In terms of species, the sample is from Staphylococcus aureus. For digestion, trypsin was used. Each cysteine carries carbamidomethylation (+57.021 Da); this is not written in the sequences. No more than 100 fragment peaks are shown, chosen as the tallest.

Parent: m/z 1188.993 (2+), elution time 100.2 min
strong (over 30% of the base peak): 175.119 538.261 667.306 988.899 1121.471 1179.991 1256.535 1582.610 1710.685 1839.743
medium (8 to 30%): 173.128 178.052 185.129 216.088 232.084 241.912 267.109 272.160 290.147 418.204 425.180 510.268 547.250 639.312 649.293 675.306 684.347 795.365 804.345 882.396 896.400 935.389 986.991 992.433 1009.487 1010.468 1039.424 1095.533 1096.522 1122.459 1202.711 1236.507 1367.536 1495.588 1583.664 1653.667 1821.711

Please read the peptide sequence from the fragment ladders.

The precursor m/z of 1188.993 at charge 2+ translates to a neutral mass of 2375.971 Da.

Beginning at water plus a proton (19.018), read the y ions from the C-terminus:
y1 175.119: +156.101 = R
y2 290.147: +115.028 = D
y3 418.204: +128.057 = Q
y4 547.250: +129.046 = E
y5 675.306: +128.056 = Q
y6 804.345: +129.039 = E
y7 935.389: +131.044 = M
y8 1121.471: +186.082 = W
y9 1236.507: +115.036 = D
y10 1367.536: +131.029 = M
y11 1495.588: +128.052 = Q
y12 1582.610: +87.022 = S
y13 1653.667: +71.057 = A
y14 1710.685: +57.018 = G
y15 1839.743: +129.058 = E
Final y -> MH+: 537.24 = an open gap

From the N-terminus, the b series, with one proton (1.007) as its origin:
b? 538.261: +537.254 = an open gap
b? 667.306: +129.045 = E
b? 795.365: +128.059 = a gap consistent with Q, or A + G
b? 882.396: +87.031 = S
b? 1010.468: +128.072 = Q
b? 1256.535: +246.067 = a gap consistent with D + M

The steps fix <gap 537.254>EGASQMDWMEQEQDR, where a mass stands for residues that they leave open.

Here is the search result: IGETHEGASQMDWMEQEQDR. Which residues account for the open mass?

The gap of 537.254 is IGETH, calculated 537.255.
Its calculated mass is 2375.975 Da, and the precursor gives 2375.971.

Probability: 99%
Annotated peaks: 1710.69 is y14 | 1121.47 is y8 | 667.31 is b6 | 1839.74 is y15 | 1582.61 is y12 | 538.26 is b5 | 1256.54 is b12 | 1179.99 is precursor-H2O^2 | 988.90 is y16^2 | 175.12 is y1 | 1039.42 is y17^2 | 1236.51 is y9 | 795.37 is b8 | 935.39 is y7 | 510.27 is a5 | 1367.54 is y10 | 1653.67 is y13 | 675.31 is y5 | 804.35 is y6 | 639.31 is a6 | 1495.59 is y11 | 1010.47 is b10 | 418.20 is y3 | 272.16 is a3 | 267.11 is internal-HE | 882.40 is b9 | 290.15 is y2 | 992.43 is b10-H2O | 547.25 is y4 | 425.18 is internal-GETH | 1821.71 is y15-H2O | 649.29 is b6-H2O